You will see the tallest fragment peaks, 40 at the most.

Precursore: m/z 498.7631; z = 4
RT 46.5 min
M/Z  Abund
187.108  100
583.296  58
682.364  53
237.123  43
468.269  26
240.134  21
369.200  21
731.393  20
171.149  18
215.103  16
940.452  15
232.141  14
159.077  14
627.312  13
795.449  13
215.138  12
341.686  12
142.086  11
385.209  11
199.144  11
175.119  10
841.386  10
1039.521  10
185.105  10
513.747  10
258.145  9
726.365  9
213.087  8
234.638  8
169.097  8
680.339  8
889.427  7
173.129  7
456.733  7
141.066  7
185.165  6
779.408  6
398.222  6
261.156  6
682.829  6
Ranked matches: {"GTVVVTHGEGPYIVDVHGR": "high, 99%"}
Mods: none
Chemical formula: C88H138N26O27
Monoisotopic mass: 1991.0225 Da
Bonds covered: 9 of 18
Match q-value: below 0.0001
From protein: Aminotransferase (Pden_3984, A1B956)
Organism: Paracoccus denitrificans
Neutral mass: 1991.023 Da
Residues whose order the peaks leave open: G1-T2, V4-Y12
What each peak is: 175.119 y1 | 232.141 y2 | 369.200 y3 | 185.105 y3(2+) | 468.269 y4 | 234.638 y4(2+) | 583.296 y5 | 682.364 y6 | 341.686 y6(2+) | 795.449 y7 | 159.077 b2 | 258.145 b3 | 141.066 b2-H2O | 240.134 b3-H2O | 171.149 VV-CO internal | 187.108 VD-CO internal | 199.144 VV internal | 215.103 VD internal

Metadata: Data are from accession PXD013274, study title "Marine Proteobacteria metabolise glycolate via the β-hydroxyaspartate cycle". Material from Paracoccus denitrificans PD1222 was analysed. Digestion enzyme: trypsin. Mass spectrometer: Q Exactive.